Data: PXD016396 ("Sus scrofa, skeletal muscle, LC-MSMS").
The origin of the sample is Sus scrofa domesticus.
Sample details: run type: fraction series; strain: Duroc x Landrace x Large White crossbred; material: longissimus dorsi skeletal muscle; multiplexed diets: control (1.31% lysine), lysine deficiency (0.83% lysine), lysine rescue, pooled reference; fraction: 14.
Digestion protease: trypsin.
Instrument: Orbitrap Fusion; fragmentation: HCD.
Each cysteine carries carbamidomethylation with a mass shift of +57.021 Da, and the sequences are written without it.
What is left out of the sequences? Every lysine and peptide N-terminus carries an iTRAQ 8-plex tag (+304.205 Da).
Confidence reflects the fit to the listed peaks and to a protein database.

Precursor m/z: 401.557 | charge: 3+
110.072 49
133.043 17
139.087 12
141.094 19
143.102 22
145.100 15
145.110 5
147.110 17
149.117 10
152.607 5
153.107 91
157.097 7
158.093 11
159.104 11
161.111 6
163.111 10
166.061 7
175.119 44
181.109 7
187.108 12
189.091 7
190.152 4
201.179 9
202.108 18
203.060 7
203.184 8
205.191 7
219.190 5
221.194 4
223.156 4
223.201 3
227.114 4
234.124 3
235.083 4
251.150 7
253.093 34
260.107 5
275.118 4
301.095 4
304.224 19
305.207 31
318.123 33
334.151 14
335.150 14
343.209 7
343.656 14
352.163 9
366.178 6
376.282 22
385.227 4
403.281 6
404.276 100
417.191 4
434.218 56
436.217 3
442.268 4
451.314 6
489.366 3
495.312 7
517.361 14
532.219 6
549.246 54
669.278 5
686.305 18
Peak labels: 175.119 = y1 +R, 335.150 = y2 +C, 434.218 = y3 +V, 549.246 = y4 +D, 686.305 = y5 +H, 343.656 = y5++, 517.361 = b2 +VI, 385.227 = b4++ +HD, 158.093 = y1-NH3, 318.123 = y2-NH3, 417.191 = y3-NH3, 532.219 = y4-NH3, 669.278 = y5-NH3, 376.282 = a1, 489.366 = a2, 223.156 = int IH-CO, 251.150 = int IH, 253.093 = int HD, 260.107 = int VC, 352.163 = int HDV, 366.178 = int IHD, 110.072 = immonium H, 133.043 = immonium C(cam)
Peptide call: VIHDVCR
Probability: 0.99
Modified residues: only the fixed ones
Formula: C44[13C]7H87N16[15N]O14S
Theoretical neutral mass: 1201.6544 Da
Share of listed intensity explained: 44%
Cleavages seen: 5 of 6
Measured neutral mass: 1201.649 Da
Order taken from the database: V1-I2